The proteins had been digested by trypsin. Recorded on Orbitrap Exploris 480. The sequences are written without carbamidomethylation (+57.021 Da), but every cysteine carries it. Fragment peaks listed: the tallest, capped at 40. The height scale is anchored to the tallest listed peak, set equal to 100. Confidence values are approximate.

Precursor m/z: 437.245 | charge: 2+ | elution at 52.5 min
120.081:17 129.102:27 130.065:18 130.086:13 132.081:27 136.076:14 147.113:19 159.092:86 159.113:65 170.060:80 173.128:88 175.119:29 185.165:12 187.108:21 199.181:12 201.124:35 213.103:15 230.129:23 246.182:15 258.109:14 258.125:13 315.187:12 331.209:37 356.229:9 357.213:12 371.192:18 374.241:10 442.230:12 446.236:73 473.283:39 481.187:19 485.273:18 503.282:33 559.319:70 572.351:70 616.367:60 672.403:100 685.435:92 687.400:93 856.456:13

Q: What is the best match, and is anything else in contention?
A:
- WAIEQVK 0.99

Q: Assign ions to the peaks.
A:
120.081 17 ?
129.102 27 y1-H2O
130.065 18 ?
130.086 13 y1-NH3
132.081 27 ?
136.076 14 ?
147.113 19 y1
159.092 86 W immonium
159.113 65 ?
170.060 80 ?
173.128 88 ?
175.119 29 ?
185.165 12 ?
187.108 21 ?
199.181 12 ?
201.124 35 ?
213.103 15 ?
230.129 23 a2
246.182 15 y2
258.109 14 ?
258.125 13 b2
315.187 12 ?
331.209 37 ?
356.229 9 y3-H2O
357.213 12 y3-NH3
371.192 18 IEQ internal
374.241 10 y3
442.230 12 AIEQ internal
446.236 73 ?
473.283 39 ?
481.187 19 ?
485.273 18 y4-H2O
503.282 33 y4
559.319 70 ?
572.351 70 ?
616.367 60 y5
672.403 100 ?
685.435 92 ?
687.400 93 y6
856.456 13 ?

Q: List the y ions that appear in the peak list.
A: y1, y2, y3, y4, y5 and y6.

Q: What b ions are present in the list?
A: b2.

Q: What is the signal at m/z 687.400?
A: m/z: 687.400 | Ion: y6 | Description: the last 6 residues (AIEQVK), charge 1+

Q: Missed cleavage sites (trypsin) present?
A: Missed sites: 0.